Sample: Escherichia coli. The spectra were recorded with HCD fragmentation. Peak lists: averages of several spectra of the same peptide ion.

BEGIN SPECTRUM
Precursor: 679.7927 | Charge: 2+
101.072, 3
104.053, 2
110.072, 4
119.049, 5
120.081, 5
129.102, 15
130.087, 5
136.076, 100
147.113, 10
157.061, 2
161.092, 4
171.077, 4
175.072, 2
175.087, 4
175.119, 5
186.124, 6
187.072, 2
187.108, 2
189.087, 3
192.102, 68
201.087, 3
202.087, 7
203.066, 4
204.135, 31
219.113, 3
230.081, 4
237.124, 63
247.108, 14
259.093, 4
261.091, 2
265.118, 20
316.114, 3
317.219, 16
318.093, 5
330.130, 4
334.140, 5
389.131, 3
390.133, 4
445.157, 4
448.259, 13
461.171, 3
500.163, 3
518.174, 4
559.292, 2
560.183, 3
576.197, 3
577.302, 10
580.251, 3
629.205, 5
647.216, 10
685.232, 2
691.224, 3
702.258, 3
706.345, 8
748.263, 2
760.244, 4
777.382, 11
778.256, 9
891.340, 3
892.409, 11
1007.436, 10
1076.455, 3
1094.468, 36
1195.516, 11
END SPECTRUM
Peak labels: y(1) at 147.113, y(2) at 204.135, y(3) at 317.219, y(4) at 448.259, y(5) at 577.302, y(6) at 706.345, y(7) at 777.382, y(8) at 892.409, y(9) at 1007.436, y(10) at 1094.468, y(11) at 1195.516, b(2) at 265.118, y(1)-H2O at 129.102, y(1)-NH3 at 130.087, y(2)-H2O at 186.124, y(2)-NH3 at 187.108, y(5)-H2O at 559.292, y(10)-H2O at 1076.455, b(2)-H2O at 247.108, b(3)-H2O at 334.140, a(2) at 237.124, internal TS-CO at 161.092, internal TS-H2O at 171.077, internal SD-CO at 175.072, internal DA at 187.072, internal TS at 189.087, internal AE at 201.087, internal SD at 203.066, internal EE at 259.093, internal EM at 261.091, internal DAE at 316.114, internal SDD at 318.093, internal AEE at 330.130, internal SDDA at 389.131, internal EEM at 390.133, internal DAEE at 445.157, internal AEEM at 461.171, immonium M at 104.053, immonium Y at 136.076
Best candidate: YTSDDAEEMIGK
Conf.: near certain
Mods: none; Elemental formula: C56H87N13O24S